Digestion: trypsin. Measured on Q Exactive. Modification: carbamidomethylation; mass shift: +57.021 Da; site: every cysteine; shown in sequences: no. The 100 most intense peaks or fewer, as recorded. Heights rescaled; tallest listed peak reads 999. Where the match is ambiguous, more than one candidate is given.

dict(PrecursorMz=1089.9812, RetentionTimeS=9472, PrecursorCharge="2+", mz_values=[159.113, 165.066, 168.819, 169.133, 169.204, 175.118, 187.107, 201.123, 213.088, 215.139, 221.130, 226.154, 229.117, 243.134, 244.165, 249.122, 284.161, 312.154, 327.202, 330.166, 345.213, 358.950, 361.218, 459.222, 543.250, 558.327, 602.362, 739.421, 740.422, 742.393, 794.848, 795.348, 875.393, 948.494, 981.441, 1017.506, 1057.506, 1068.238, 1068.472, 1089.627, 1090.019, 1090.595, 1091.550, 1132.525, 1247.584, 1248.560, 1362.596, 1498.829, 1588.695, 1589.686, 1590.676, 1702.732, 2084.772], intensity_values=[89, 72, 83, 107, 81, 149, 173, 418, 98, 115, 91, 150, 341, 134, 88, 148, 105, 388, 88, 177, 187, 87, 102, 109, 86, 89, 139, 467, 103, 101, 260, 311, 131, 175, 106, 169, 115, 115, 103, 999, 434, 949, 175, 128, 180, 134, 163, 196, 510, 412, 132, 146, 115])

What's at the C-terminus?
Arginine, written R.

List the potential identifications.
1) DITFNPEDDDYDHQLSVR (99%)

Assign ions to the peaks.
175.118 y1, 361.218 y3, 602.362 y5, 739.421 y6, 1017.506 y8, 1132.525 y9, 1247.584 y10, 1362.596 y11, 1588.695 y13, 794.848 y13++, 1702.732 y14, 229.117 b2, 330.166 b3, 312.154 b3-H2O, 459.222 b4-H2O, 201.123 a2, 159.113 int(SV-CO), 187.107 int(SV), 215.139 int(IT), 221.130 int(TF-CO), 249.122 int(TF), 740.422 y6 iso1, 795.348 y13++ iso1, 1589.686 y13 iso1, 1590.676 y13 iso2

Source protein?
Nucleophosmin (npm1a, E7FCU0), residues 22 to 39.